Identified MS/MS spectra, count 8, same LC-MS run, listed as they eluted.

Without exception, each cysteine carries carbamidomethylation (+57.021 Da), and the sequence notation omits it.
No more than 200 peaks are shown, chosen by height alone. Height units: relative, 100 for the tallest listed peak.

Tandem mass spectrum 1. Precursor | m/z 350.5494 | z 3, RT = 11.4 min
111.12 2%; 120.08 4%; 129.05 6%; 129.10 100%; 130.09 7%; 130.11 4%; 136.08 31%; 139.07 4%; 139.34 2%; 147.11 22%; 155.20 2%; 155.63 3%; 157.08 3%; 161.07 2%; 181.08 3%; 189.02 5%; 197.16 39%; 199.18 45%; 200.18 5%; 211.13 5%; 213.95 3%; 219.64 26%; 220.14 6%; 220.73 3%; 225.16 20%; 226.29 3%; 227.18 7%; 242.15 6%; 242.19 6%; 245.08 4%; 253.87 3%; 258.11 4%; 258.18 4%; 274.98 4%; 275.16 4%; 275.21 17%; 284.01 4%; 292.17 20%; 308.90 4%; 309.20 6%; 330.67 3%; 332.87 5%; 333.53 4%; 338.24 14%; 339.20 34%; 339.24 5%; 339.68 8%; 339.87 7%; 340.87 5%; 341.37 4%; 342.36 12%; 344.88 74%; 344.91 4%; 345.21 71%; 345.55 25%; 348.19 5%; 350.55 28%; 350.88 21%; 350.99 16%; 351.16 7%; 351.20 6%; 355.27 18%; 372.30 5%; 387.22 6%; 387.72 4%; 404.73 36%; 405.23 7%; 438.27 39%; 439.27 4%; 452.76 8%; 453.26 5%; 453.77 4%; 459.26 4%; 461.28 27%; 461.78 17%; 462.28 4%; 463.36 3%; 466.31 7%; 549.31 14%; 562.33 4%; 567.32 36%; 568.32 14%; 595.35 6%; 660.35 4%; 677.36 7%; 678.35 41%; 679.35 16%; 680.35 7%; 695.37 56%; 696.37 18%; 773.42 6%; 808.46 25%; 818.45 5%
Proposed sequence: KIIQEYKK
P(correct): 0.99
Mods: none
Order not fixed by the main ion series: none
What each peak is: 147.11 is y1 | 275.21 is y2 | 438.27 is y3 | 219.64 is y3 2+ | 567.32 is y4 | 695.37 is y5 | 348.19 is y5 2+ | 808.46 is y6 | 404.73 is y6 2+ | 461.28 is y7 2+ | 242.19 is b2 | 355.27 is b3 | 129.10 is y1-H2O | 130.09 is y1-NH3 | 258.18 is y2-NH3 | 211.13 is y3-NH3 2+ | 549.31 is y4-H2O | 275.16 is y4-H2O 2+ | 677.36 is y5-H2O | 678.35 is y5-NH3 | 339.68 is y5-NH3 2+ | 452.76 is y7-NH3 2+ | 225.16 is b2-NH3 | 338.24 is b3-NH3 | 466.31 is b4-NH3 | 595.35 is b5-NH3 | 344.88 is precursor-NH3 3+ | 350.55 is precursor 3+ | 199.18 is II-CO internal | 227.18 is II internal | 242.15 is IQ internal | 258.11 is QE internal | 292.17 is YK internal | 136.08 is imm. Y | 130.11 is y1-H2O iso1 | 200.18 is II-CO internal iso1 | 220.14 is y3 2+ iso1 | 345.21 is precursor-NH3 3+ iso1 | 345.55 is precursor-NH3 3+ iso2 | 350.88 is precursor 3+ iso1 | 405.23 is y6 2+ iso1 | 439.27 is y3 iso1 | 453.26 is y7-NH3 2+ iso1 | 453.77 is y7-NH3 2+ iso2 | 461.78 is y7 2+ iso1 | 462.28 is y7 2+ iso2 | 568.32 is y4 iso1 | 679.35 is y5-NH3 iso1 | 680.35 is y5-NH3 iso2 | 696.37 is y5 iso1

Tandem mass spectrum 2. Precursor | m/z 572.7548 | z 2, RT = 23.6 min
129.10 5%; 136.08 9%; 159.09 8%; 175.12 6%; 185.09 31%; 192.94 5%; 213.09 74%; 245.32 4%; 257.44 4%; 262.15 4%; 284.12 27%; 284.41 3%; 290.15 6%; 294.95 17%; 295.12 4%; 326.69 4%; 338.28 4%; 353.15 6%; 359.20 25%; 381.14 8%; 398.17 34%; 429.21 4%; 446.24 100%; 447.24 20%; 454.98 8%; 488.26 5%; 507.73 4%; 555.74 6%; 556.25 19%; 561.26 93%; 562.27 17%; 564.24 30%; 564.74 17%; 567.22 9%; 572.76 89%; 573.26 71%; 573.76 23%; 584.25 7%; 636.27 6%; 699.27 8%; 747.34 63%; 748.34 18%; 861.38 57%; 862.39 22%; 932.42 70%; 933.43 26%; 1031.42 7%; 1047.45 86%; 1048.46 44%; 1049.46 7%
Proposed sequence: PDANWDSPSR
P(correct): 0.99
Mods: none
Order not fixed by the main ion series: none
What each peak is: 175.12 is y1 | 262.15 is y2 | 359.20 is y3 | 446.24 is y4 | 561.26 is y5 | 747.34 is y6 | 861.38 is y7 | 932.42 is y8 | 1047.45 is y9 | 213.09 is b2 | 284.12 is b3 | 398.17 is b4 | 584.25 is b5 | 699.27 is b6 | 429.21 is y4-NH3 | 381.14 is b4-NH3 | 567.22 is b5-NH3 | 185.09 is a2 | 556.25 is a5 | 564.24 is precursor-NH3 2+ | 572.76 is precursor 2+ | 159.09 is imm. W | 447.24 is y4 iso1 | 562.27 is y5 iso1 | 564.74 is precursor-NH3 2+ iso1 | 573.26 is precursor 2+ iso1 | 573.76 is precursor 2+ iso2 | 748.34 is y6 iso1 | 862.39 is y7 iso1 | 933.43 is y8 iso1 | 1048.46 is y9 iso1 | 1049.46 is y9 iso2

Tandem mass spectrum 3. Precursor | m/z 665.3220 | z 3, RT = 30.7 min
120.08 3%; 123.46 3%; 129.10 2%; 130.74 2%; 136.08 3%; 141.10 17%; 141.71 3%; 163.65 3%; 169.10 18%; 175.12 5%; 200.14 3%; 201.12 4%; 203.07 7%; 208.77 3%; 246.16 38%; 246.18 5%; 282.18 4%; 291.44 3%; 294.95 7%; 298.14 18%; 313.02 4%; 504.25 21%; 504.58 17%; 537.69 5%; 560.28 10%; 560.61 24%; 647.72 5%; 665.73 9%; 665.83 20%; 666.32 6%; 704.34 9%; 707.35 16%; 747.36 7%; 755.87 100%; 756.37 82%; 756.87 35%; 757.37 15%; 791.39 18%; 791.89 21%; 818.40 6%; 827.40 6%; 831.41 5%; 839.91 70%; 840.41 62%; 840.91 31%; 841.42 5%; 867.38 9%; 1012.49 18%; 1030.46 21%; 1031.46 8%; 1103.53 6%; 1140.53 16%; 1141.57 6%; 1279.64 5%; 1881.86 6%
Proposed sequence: DSIPAPSSVQGHNLTEDAR
P(correct): 0.99
Mods: none
Order not fixed by the main ion series: D1-S2, S7-V9, G11-H12, N13-D17
What each peak is: 175.12 is y1 | 246.16 is y2 | 818.40 is y7 | 1012.49 is y9 | 1140.53 is y10 | 707.35 is y13 2+ | 755.87 is y14 2+ | 791.39 is y15 2+ | 839.91 is y16 2+ | 560.28 is y16 3+ | 203.07 is b2 | 747.36 is y14-NH3 2+ | 831.41 is y16-NH3 2+ | 298.14 is b3-H2O | 141.10 is PA-CO internal | 169.10 is PA internal | 201.12 is SI internal | 282.18 is IPA internal | 756.37 is y14 2+ iso1 | 756.87 is y14 2+ iso2 | 757.37 is y14 2+ iso3 | 791.89 is y15 2+ iso1 | 840.41 is y16 2+ iso1 | 840.91 is y16 2+ iso2 | 841.42 is y16 2+ iso3

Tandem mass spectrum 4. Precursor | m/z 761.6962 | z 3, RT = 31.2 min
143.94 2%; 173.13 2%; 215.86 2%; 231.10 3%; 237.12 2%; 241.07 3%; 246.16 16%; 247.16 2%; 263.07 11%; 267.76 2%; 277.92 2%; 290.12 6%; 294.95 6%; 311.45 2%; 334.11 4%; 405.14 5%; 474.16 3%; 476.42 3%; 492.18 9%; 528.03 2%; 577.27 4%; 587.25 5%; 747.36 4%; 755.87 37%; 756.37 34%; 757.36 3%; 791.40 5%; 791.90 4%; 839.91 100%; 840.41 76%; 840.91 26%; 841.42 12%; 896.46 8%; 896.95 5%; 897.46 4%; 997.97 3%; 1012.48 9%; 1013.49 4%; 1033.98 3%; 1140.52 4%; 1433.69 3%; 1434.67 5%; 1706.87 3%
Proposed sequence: AAM[Oxidation]DSIPAPSSVQGHNLTEDAR
P(correct): 0.90
Mods: oxidation on M3
Order not fixed by the main ion series: A1-M3, P7-A8, P9-Q13, G14-D20, A21-R22
What each peak is: 246.16 is y2 | 1012.48 is y9 | 755.87 is y14 2+ | 839.91 is y16 2+ | 290.12 is b3 | 405.14 is b4 | 492.18 is b5 | 747.36 is y14-NH3 2+ | 474.16 is b5-H2O | 587.25 is b6-H2O | 231.10 is TE internal | 263.07 is M[Oxidation]D internal | 334.11 is AM[Oxidation]D internal | 247.16 is y2 iso1 | 756.37 is y14 2+ iso1 | 840.41 is y16 2+ iso1 | 840.91 is y16 2+ iso2 | 841.42 is y16 2+ iso3 | 1013.49 is y9 iso1

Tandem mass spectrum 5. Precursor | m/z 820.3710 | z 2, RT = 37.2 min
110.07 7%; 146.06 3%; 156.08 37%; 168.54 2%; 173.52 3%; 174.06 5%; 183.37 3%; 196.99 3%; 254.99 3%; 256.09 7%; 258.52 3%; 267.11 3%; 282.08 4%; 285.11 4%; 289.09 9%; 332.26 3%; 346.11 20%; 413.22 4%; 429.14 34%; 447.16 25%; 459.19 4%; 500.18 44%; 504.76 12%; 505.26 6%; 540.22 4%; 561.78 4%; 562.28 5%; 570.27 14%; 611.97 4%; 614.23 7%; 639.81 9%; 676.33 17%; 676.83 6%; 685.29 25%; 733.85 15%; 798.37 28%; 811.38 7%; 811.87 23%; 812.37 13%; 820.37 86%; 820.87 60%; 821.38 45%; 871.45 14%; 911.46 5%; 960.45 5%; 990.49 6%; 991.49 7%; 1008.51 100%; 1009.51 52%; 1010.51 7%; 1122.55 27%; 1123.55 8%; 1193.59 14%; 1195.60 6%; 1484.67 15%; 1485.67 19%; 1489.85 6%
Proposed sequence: [Carbamyl]-MNGTANPLLDREEH
P(correct): 0.90
Mods: carbamylation on the N-terminus
Order not fixed by the main ion series: M1-N2, G3-T4, R11-E12
What each peak is: 156.08 is y1 | 285.11 is y2 | 570.27 is y4 | 685.29 is y5 | 798.37 is y6 | 911.46 is y7 | 1008.51 is y8 | 504.76 is y8 2+ | 1122.55 is y9 | 561.78 is y9 2+ | 1193.59 is y10 | 676.33 is y12 2+ | 1484.67 is b13 | 267.11 is y2-H2O | 990.49 is y8-H2O | 991.49 is y8-NH3 | 614.23 is b6-H2O | 733.85 is b13-H2O 2+ | 811.38 is precursor-H2O 2+ | 811.87 is precursor-NH3 2+ | 820.37 is precursor 2+ | 110.07 is imm. H | 562.28 is y9 2+ iso1 | 676.83 is y12 2+ iso1 | 812.37 is precursor-NH3 2+ iso1 | 820.87 is precursor 2+ iso1 | 821.38 is precursor 2+ iso2 | 1009.51 is y8 iso1 | 1010.51 is y8 iso2 | 1123.55 is y9 iso1 | 1485.67 is b13 iso1

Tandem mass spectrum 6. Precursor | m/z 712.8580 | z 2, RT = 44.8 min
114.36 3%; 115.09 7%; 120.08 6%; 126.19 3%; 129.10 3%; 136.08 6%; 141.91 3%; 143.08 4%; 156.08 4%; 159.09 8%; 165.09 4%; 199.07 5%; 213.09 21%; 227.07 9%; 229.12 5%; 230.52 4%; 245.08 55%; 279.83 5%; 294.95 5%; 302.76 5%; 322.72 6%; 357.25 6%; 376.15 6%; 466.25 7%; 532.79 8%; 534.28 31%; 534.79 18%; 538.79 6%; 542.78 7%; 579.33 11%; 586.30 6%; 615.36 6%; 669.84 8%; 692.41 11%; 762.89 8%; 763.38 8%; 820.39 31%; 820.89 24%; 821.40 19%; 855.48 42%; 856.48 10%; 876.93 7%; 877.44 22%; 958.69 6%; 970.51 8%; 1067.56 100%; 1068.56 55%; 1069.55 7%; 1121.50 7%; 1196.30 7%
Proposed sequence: EDIPDYLLQYR
P(correct): 0.99
Mods: none
Order not fixed by the main ion series: E1-D2, Q9-R11
What each peak is: 466.25 is y3 | 579.33 is y4 | 692.41 is y5 | 855.48 is y6 | 970.51 is y7 | 1067.56 is y8 | 534.28 is y8 2+ | 245.08 is b2 | 227.07 is b2-H2O | 213.09 is PD internal | 229.12 is DI internal | 376.15 is PDY internal | 136.08 is imm. Y | 534.79 is y8 2+ iso1 | 856.48 is y6 iso1 | 1068.56 is y8 iso1

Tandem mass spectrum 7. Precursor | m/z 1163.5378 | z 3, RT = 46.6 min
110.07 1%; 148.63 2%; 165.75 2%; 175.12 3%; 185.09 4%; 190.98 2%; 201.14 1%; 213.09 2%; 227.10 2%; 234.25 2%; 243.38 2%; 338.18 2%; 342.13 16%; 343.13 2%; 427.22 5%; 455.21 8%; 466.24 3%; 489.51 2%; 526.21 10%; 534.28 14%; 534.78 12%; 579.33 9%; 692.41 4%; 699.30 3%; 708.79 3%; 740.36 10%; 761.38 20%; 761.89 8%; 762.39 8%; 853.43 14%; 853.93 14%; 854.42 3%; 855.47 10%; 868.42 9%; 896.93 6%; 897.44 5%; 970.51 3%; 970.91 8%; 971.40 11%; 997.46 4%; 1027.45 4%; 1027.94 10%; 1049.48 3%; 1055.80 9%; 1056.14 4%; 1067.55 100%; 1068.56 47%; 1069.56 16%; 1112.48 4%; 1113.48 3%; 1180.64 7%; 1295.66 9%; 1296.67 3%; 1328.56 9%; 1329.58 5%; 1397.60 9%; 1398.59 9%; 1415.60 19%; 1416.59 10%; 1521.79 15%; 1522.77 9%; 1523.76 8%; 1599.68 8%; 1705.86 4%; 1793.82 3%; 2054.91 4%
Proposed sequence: DPRLEHSSSVQEDSESPSPEDIPDYLLQYR
P(correct): 0.90
Mods: none
Order not fixed by the main ion series: D1-P2, R3-E15, P17-S18, P19-E20
What each peak is: 175.12 is y1 | 338.18 is y2 | 466.24 is y3 | 579.33 is y4 | 692.41 is y5 | 855.47 is y6 | 970.51 is y7 | 1067.55 is y8 | 534.28 is y8 2+ | 1180.64 is y9 | 1295.66 is y10 | 761.38 is y12 2+ | 1705.86 is y14 | 853.43 is y14 2+ | 896.93 is y15 2+ | 213.09 is b2 | 185.09 is a2 | 227.10 is PE internal | 342.13 is PED internal | 455.21 is PEDI internal | 526.21 is PSPED internal | 110.07 is imm. H | 343.13 is PED internal iso1 | 534.78 is y8 2+ iso1 | 761.89 is y12 2+ iso1 | 762.39 is y12 2+ iso2 | 853.93 is y14 2+ iso1 | 854.42 is y14 2+ iso2 | 1068.56 is y8 iso1 | 1069.56 is y8 iso2 | 1296.67 is y10 iso1

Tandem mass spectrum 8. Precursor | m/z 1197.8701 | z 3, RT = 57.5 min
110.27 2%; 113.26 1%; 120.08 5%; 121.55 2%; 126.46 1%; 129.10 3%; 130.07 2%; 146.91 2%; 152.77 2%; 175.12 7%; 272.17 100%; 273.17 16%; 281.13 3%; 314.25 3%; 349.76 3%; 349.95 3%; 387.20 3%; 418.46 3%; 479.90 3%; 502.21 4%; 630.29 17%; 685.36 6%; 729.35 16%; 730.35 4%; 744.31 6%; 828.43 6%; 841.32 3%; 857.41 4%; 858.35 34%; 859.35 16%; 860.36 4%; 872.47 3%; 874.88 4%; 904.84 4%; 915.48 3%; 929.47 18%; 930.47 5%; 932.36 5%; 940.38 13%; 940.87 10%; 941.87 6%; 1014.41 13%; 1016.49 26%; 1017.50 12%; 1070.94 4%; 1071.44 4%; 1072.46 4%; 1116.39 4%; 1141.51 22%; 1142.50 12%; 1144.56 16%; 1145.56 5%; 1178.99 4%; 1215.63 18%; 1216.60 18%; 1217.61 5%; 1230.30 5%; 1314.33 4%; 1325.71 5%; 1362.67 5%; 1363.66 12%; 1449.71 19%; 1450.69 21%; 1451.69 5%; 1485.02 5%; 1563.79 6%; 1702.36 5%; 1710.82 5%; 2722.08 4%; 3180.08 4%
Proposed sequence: DRDGWNPSVCMNFCAAFLSFAQSTVVQDDPR at M+1
P(correct): 0.90
Mods: only the fixed ones
Order not fixed by the main ion series: D1-N6, P7-L18, F20-A21, Q27-D28
What each peak is: 175.12 is y1 | 272.17 is y2 | 387.20 is y3 | 630.29 is y5 | 729.35 is y6 | 828.43 is y7 | 929.47 is y8 | 1016.49 is y9 | 1144.56 is y10 | 1362.67 is y12 | 1449.71 is y13 | 744.31 is b6 | 120.08 is imm. F | 273.17 is y2 iso1 | 730.35 is y6 iso1 | 930.47 is y8 iso1 | 1017.50 is y9 iso1 | 1145.56 is y10 iso1 | 1363.66 is y12 iso1

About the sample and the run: The sample was taken from Homo sapiens. Note that fragmentation was by HCD.